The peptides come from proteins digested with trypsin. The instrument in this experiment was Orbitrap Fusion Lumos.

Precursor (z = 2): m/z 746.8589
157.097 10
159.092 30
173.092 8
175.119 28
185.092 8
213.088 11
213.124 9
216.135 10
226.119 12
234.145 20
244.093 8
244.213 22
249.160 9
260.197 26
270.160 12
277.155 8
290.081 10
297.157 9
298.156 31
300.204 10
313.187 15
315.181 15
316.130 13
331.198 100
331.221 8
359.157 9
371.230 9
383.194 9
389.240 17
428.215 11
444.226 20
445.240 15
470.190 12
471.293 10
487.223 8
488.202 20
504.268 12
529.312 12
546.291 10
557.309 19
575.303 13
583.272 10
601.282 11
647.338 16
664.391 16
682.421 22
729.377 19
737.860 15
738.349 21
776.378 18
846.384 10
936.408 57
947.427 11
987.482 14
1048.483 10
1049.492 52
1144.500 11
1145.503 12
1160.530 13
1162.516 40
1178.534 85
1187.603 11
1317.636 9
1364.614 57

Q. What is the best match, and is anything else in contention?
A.
* KWEIC(cam)ETTNPSK, 99%

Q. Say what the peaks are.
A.
- y2, 234.145
- y3, 331.198
- y4, 445.240
- y5, 546.291
- y6, 647.338
- y7, 776.378
- y8, 936.408
- y9, 1049.492
- y10, 1178.534
- y11, 1364.614
- b2, 315.181
- b3, 444.226
- b4, 557.309
- b6, 846.384
- b7, 947.427
- b8, 1048.483
- b9, 1162.516
- y2-H2O, 216.135
- y3-H2O, 313.187
- y4-NH3, 428.215
- y10-H2O, 1160.530
- b2-NH3, 298.156
- b9-H2O, 1144.500
- b9-NH3, 1145.503
- a4, 529.312
- precursor-H2O 2+, 737.860
- precursor-NH3 2+, 738.349
- int(PS-CO), 157.097
- int(PS), 185.092
- int(C(cam)E), 290.081
- int(WE), 316.130
- immonium W, 159.092

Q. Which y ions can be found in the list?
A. y2, y3, y4, y5, y6, y7, y8, y9, y10 and y11.

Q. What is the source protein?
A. Malic enzyme, putative (EHI_044970, A0A8U0WNY6), residues 273 to 284 (other genes whose proteins hold it: 1).

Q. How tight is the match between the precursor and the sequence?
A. Referenced to the computed m/z of 746.8587, the error is +0.3 ppm.